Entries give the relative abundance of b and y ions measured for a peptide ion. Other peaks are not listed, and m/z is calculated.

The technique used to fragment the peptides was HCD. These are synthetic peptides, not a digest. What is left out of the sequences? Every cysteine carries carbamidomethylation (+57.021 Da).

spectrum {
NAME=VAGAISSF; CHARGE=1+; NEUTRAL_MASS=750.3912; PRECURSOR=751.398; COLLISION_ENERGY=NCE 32
Product m/z, Intensity %, ion
166.086, 7, y1
171.113, 9, b2
228.134, 44, b3
253.118, 15, y2
299.171, 100, b4
340.150, 10, y3
412.255, 15, b5
453.234, 3, y4
499.287, 3, b6
}

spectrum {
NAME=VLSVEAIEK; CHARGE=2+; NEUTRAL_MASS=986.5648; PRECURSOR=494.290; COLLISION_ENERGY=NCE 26
Product m/z, Intensity %, ion
213.160, 27, b2
276.155, 2, y2
300.192, 3, b3
389.239, 2, y3
444.755, 3, y8²⁺
460.277, 4, y4
589.319, 9, y5
688.388, 7, y6
775.420, 100, y7
888.504, 13, y8
}

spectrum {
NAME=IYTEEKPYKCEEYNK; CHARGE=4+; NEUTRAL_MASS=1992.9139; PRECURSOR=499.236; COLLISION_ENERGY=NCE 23
Product m/z, Intensity %, ion
277.155, 11, b2
410.854, 2, y9³⁺
421.671, 1, y6²⁺
496.566, 4, y11³⁺
539.580, 2, y12³⁺
567.250, 3, y8²⁺
573.263, 100, y13³⁺
615.777, 9, y9²⁺
627.617, 78, y14³⁺
679.824, 1, y10²⁺
744.345, 3, y11²⁺
808.867, 3, y12²⁺
859.391, 2, y13²⁺
}

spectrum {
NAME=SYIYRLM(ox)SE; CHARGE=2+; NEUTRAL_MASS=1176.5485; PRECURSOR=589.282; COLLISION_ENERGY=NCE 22
Product m/z, Intensity %, ion
148.060, 7, y1
235.092, 28, y2
251.103, 67, b2
364.187, 24, b3
382.128, 6, y3
464.234, 38, y7²⁺
472.239, 5, b7²⁺
495.212, 5, y4
515.755, 6, b8²⁺
527.250, 3, b4
545.766, 5, y8²⁺
651.313, 18, y5
683.351, 12, b5
796.435, 8, b6
814.376, 89, y6
927.460, 100, y7
943.471, 33, b7
1030.503, 5, b8
}

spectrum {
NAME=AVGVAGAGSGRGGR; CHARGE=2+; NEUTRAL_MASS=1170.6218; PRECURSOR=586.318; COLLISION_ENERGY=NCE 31
Product m/z, Intensity %, ion
171.113, 30, b2
175.119, 30, y1
228.134, 67, b3
289.162, 30, y3
327.203, 39, b4
398.240, 17, b5
423.220, 26, y10²⁺
472.755, 22, y11²⁺
501.265, 100, y12²⁺
550.800, 15, y13²⁺
646.338, 25, y7
774.397, 55, y9
845.434, 91, y10
997.517, 18, b13
1001.523, 21, y12
}

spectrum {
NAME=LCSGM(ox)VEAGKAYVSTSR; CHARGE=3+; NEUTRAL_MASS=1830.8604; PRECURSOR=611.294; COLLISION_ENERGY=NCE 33
Product m/z, Intensity %, ion
175.119, 12, y1
262.151, 2, y2
274.122, 31, b2
363.199, 5, y3
450.231, 36, y4
456.251, 2, y8²⁺
484.762, 6, y9²⁺
520.280, 13, y10²⁺
549.299, 28, y5
565.211, 2, b5
584.801, 10, y11²⁺
634.336, 22, y12²⁺
707.853, 10, y13²⁺
712.362, 41, y6
736.364, 21, y14²⁺
779.880, 100, y15²⁺
783.400, 68, y7
859.895, 37, y16²⁺
911.495, 11, y8
968.516, 46, y9
1039.553, 47, y10
1168.596, 32, y11
1267.664, 13, y12
}

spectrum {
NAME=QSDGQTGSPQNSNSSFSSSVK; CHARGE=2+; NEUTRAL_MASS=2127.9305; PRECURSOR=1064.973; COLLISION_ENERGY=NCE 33
Product m/z, Intensity %, ion
147.113, 11, y1
216.098, 7, b2
246.181, 8, y2
331.125, 5, b3
333.213, 14, y3
388.146, 26, b4
420.245, 15, y4
507.277, 29, y5
516.205, 10, b5
617.253, 5, b6
654.346, 16, y6
674.274, 3, b7
684.823, 26, y13²⁺
728.339, 2, y14²⁺
741.378, 20, y7
761.306, 15, b8
807.374, 2, y16²⁺
828.410, 22, y8
942.453, 17, y9
986.417, 2, b10
1029.485, 32, y10
1143.528, 31, y11
1187.492, 1, b12
1271.586, 7, y12
1368.639, 100, y13
1455.671, 12, y14
1512.693, 21, y15
1613.740, 9, y16
}